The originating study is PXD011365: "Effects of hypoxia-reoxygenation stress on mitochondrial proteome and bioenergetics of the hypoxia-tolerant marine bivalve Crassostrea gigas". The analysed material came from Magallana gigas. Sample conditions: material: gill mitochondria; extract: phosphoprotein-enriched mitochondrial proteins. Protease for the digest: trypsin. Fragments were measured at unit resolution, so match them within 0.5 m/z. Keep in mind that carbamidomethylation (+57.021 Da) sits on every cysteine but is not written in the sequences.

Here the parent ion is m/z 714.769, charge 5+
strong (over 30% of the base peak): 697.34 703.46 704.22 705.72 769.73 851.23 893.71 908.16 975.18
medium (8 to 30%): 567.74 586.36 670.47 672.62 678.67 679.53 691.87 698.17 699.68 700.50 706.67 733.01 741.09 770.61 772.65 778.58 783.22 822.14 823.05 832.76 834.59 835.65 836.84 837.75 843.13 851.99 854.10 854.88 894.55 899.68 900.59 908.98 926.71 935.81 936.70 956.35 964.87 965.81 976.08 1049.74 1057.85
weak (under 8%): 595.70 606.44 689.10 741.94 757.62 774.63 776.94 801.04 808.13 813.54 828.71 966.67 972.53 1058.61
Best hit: LLTSEMGKPLAESVGELNYGAGFLELFAEEAKR
Reliability: 0.90
Modified residues: none | Calculated monoisotopic mass: 3568.8123 Da | Bonds covered: 7 of 32 | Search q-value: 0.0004
Fragment assignments:
703.46: y6
705.72: y19^3 or y12^2
757.62: b15^2
769.73: y14^2
822.14: b16^2
851.23: y15^2
908.16: y16^2
935.81: b18^2
1057.85: y19^2